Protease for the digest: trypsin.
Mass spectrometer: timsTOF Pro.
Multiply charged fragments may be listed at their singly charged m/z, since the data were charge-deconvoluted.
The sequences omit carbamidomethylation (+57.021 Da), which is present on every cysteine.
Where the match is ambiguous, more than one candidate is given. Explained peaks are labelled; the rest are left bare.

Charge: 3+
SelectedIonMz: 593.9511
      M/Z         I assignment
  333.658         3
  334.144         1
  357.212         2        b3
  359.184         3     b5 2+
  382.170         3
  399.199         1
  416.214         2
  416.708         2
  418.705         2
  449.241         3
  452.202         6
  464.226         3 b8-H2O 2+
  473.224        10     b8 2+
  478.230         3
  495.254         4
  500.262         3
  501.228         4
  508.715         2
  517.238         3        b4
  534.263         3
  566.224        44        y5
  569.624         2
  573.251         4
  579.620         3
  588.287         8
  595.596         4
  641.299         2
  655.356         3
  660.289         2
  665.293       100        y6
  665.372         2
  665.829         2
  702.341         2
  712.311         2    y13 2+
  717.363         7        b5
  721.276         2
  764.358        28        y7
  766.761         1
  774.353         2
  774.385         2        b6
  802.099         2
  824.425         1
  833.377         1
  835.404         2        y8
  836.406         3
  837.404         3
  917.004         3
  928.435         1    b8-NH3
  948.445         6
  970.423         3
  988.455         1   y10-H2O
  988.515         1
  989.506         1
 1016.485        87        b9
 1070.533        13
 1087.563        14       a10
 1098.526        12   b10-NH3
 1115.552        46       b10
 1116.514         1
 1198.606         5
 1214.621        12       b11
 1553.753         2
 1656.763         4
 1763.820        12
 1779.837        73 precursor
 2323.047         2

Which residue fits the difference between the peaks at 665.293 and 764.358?
Gap: 99.065 | Match: valine (V) | Residue mass: 99.068

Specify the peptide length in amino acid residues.
Residues: 16.

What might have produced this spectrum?
KDICK[Lactyl]GGNAVVDGCSK (good)

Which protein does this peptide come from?
Glutamate--cysteine ligase catalytic subunit (Gclc, P97494), residues 488 to 503.